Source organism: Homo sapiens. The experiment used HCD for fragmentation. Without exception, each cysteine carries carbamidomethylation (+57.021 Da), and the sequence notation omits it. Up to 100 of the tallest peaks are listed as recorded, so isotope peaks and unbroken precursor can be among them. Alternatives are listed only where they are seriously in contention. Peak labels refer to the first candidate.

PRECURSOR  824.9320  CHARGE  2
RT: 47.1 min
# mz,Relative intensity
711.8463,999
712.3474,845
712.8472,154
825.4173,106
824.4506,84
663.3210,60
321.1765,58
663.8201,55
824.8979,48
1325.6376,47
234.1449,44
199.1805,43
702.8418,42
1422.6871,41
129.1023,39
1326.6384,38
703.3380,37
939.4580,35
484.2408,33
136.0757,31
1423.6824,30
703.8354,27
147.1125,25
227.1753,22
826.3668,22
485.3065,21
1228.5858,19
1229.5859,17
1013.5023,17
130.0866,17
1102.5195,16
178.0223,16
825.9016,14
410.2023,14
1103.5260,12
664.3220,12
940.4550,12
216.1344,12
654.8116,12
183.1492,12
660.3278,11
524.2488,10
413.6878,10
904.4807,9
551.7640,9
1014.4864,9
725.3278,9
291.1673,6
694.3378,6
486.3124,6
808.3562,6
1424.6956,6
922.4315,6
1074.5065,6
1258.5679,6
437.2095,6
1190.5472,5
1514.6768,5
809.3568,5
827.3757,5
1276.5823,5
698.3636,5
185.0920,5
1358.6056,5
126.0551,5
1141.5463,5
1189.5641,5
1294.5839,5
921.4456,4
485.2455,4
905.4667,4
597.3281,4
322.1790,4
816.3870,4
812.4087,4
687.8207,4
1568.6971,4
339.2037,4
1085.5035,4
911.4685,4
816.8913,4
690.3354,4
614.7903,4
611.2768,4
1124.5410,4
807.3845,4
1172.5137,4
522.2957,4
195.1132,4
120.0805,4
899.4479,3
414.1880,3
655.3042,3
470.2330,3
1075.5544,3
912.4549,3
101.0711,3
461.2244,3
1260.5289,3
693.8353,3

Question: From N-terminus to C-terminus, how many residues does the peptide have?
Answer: Residue count: 15.

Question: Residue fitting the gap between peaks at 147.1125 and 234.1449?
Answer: The spacing comes out at 87.0324. That corresponds to serine (S), residue mass 87.0320.

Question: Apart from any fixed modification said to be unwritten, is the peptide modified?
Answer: None to report.

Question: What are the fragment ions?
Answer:
y1 +K	147.1125
y2 +S	234.1449
y3 +S	321.1765
y4 +Y	484.2408
y5 +L	597.3281
y7 +NT	812.4087
y8 +S	899.4479
y10 +QN	1141.5463
y11 +S	1228.5858
y11^2	614.7903
y12 +P	1325.6376
y12^2	663.3210
y13 +P	1422.6871
y13^2	711.8463
b2 +LL	227.1753
y1-H2O	129.1023
y1-NH3	130.0866
y2-H2O	216.1344
y12-NH3^2	654.8116
y13-H2O^2	702.8418
a2	199.1805
int. PS	185.0920
int. PP	195.1132
int. PPSQ	410.2023
int. PPSQN	524.2488
int. PPSQNS	611.2768
Imm-Q	101.0711
Imm-Y	136.0757
y3+i	322.1790
y4+i	485.2455
y12^2+i	663.8201
y12^2+2i	664.3220
y13-H2O^2+i	703.3380
y13-H2O^2+2i	703.8354
y13^2+i	712.3474
y13^2+2i	712.8472
y11+i	1229.5859
y12+i	1326.6384
y13+i	1423.6824
y13+2i	1424.6956

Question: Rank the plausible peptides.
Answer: LLPPSQNSNTLYSSK (very high, 99%)

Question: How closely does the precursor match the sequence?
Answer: The m/z should be 824.9307 in theory, so the error is +1.6 ppm.

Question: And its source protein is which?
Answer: Aldehyde oxidase (AOX1, Q06278), residues 1252 to 1266.

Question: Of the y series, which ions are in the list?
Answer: y1, y2, y3, y4, y5, y7, y8, y10, y11, y12 and y13.